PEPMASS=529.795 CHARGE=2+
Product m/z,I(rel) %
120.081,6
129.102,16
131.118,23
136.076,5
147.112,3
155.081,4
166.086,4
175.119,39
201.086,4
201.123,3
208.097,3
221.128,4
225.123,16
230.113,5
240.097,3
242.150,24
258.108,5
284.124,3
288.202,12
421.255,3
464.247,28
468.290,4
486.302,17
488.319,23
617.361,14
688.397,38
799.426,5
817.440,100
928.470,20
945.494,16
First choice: IQEAESLLR (prob. 99%)
Modified residues: none; Molecular formula: C45H79N13O16; Protein match: Protein kinase C-binding protein NELL2 (nell2, A0A2B4S1E1); Residues the ladder does not order: S6-L7
Fragment assignments:
  175.12 y1
  201.09 internal EA
  201.12 internal SL
  225.12 b2-NH3
  230.11 internal QE-CO
  240.10 internal QE-H2O
  242.15 b2
  258.11 internal QE
  288.20 y2
  464.25 y8-H2O++
  488.32 y4
  617.36 y5
  688.40 y6
  799.43 y7-H2O
  817.44 y7
  928.47 y8-NH3
  945.49 y8

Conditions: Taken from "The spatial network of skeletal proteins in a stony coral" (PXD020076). Species sampled: Stylophora pistillata. Experimental condition: material: skeleton (cleaned skeletal powder); treatment: BS3 cross-linking; extract: EDTA-soluble skeletal organic matrix. Proteolysis was carried out with trypsin. What were the spectra measured on? Q Exactive HF.